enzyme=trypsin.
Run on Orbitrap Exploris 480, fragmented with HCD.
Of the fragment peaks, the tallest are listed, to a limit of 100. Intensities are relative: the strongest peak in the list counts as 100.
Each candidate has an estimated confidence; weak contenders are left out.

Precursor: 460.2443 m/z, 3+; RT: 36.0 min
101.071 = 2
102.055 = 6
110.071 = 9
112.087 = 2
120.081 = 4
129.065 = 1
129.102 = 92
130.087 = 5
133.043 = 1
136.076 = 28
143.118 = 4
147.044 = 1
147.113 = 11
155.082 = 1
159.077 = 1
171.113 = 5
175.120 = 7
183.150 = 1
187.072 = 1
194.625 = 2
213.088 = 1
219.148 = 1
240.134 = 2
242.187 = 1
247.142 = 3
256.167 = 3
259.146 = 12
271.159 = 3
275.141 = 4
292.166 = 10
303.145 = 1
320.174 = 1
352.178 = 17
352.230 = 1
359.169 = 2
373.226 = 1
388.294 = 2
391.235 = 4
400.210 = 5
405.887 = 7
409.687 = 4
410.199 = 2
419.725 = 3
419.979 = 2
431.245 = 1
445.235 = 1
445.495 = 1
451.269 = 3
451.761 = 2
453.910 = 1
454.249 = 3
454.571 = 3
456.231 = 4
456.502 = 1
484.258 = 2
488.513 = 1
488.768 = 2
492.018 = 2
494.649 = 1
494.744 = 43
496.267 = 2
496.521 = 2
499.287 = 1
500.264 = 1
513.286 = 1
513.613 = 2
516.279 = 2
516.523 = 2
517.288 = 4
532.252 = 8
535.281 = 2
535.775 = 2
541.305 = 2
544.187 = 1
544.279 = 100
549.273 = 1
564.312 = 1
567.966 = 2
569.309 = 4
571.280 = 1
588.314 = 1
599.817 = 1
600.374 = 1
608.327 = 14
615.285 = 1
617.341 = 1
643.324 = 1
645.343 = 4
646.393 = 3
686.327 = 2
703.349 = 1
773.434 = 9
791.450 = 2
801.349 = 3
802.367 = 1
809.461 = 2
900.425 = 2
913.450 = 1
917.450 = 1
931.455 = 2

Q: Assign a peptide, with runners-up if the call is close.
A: YKVAVDADEGRR (0.99)

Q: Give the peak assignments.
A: 102.06 imm. E, 112.09 imm. R-NH3, 136.08 imm. Y, 143.12 int VA-CO, 159.08 int DA-CO, 171.11 int VA, 175.12 y1, 187.07 int DA, 194.63 y3++, 259.15 y4++, 275.14 b2-NH3, 292.17 b2, 352.18 y6++, 373.23 b3-H2O, 391.24 b3, 405.89 y11+++, 409.69 y7++, 494.74 y9++, 517.29 y4, 544.28 y10++, 599.82 y11-NH3++, 608.33 y11++, 615.29 y5-NH3, 686.33 y6-NH3, 703.35 y6, 801.35 y7-NH3, 900.43 y8-NH3, 917.45 y8